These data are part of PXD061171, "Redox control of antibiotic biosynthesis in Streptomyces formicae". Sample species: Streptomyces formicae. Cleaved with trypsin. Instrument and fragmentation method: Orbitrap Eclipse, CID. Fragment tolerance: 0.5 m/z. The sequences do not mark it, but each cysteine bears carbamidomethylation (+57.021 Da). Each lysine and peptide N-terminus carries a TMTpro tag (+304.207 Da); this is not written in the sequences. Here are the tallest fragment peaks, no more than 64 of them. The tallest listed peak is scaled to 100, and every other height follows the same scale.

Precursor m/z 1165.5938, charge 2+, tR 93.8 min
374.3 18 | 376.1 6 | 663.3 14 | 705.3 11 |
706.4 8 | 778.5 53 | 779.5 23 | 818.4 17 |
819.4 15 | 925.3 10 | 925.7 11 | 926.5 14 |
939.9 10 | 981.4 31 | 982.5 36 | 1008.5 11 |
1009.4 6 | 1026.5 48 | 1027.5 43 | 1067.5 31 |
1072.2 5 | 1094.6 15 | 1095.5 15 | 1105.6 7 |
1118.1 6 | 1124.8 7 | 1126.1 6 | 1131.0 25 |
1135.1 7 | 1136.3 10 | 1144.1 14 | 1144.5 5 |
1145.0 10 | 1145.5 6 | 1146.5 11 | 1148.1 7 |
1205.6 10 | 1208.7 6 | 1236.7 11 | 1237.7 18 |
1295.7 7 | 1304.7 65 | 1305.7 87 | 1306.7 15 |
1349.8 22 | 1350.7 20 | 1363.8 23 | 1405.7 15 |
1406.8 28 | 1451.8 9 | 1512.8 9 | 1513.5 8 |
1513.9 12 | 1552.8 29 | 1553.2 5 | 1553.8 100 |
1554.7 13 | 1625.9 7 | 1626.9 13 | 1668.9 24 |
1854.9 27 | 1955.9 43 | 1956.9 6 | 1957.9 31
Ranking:
#1 ATGEDFTPLLYLSEDQAR: 0.99
Modified residues: only the fixed ones; Monoisotopic mass: 2329.1762 Da; Share of listed intensity explained: 37%; Bonds covered: 10 of 17; From protein: Multifunctional 2-oxoglutarate metabolism enzyme (KY5_5413c, A0A291QFE9); Species: Streptomyces formicae; Observed mass: 2329.173 Da; Residues whose order the peaks leave open: T2-E4, P8-L9, S13-D15, Q16-R18
Fragment assignments:
374.3 → y3
705.3 → y6
818.4 → y7
981.4 → y8
1094.6 → y9
1304.7 → y11
1405.7 → y12
1552.8 → y13
376.1 → b1
663.3 → b4
778.5 → b5
925.3 → b6
1026.5 → b7
1236.7 → b9
1349.8 → b10
1512.8 → b11
1625.9 → b12
1008.5 → b7-H2O
1105.6 → b8-H2O
1095.5 → a8
1208.7 → a9
779.5 → b5 M+1
1350.7 → b10 M+1